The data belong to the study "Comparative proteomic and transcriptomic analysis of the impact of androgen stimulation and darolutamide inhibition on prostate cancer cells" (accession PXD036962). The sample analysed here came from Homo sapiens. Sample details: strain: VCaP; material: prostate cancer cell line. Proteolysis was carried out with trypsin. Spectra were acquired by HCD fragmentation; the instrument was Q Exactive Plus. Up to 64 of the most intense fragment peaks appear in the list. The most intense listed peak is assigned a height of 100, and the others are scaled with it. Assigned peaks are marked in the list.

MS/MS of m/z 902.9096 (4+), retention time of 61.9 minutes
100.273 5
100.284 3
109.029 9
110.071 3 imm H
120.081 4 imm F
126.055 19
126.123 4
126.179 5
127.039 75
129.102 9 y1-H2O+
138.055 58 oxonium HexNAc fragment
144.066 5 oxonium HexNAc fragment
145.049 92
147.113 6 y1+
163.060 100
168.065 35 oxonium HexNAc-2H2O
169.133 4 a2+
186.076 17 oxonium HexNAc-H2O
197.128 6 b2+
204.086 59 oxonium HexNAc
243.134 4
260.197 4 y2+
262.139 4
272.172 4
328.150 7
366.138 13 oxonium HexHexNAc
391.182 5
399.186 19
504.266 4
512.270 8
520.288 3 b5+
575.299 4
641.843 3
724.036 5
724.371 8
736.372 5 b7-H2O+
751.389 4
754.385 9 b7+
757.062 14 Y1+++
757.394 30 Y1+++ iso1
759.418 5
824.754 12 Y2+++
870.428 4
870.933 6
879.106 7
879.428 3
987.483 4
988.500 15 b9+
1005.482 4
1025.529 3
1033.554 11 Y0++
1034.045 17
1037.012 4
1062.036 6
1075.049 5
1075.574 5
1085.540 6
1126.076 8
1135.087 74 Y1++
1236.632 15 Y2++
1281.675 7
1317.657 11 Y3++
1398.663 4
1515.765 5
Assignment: VPVSHSFPHPLYN[+1540.5285]MSLLK as its M+2 isotope
Confidence: fairly confident
Calculated mass: 3605.6104 Da
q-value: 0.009
From protein: Kallikrein-2 (KLK2, P20151)
Residues: 90-107
Stretches of unproven order: V1-P2, V3-H5, S6-F7, P8-H9, P10-L16